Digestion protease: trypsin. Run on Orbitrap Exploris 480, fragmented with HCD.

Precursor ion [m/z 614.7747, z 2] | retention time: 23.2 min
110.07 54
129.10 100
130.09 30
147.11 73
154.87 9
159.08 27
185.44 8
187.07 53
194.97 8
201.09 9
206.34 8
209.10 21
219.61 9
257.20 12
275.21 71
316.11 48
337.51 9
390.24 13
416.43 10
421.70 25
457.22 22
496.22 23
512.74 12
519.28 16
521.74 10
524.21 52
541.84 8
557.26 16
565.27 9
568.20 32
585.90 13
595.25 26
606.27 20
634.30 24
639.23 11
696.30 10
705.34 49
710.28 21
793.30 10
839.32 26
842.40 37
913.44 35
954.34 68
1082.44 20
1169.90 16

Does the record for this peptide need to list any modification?
None.

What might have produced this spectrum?
DAEAHADEDKK, 0.99

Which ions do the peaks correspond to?
110.07,immonium H
129.10,y1-H2O
130.09,y1-NH3
147.11,y1
159.08,a2
187.07,b2
201.09,AE internal
209.10,AH internal
257.20,y2-H2O
275.21,y2
316.11,b3
390.24,y3
421.70,y7^2+
457.22,y8^2+
496.22,a5
512.74,y9-H2O^2+
519.28,y4
521.74,y9^2+
524.21,b5
557.26,y10^2+
595.25,b6
606.27,prec-NH3^2+
634.30,y5
705.34,y6
710.28,b7
839.32,b8
842.40,y7
913.44,y8
954.34,b9
1082.44,b10

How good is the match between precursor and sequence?
We calculate m/z 614.7757, so the error is -1.6 ppm.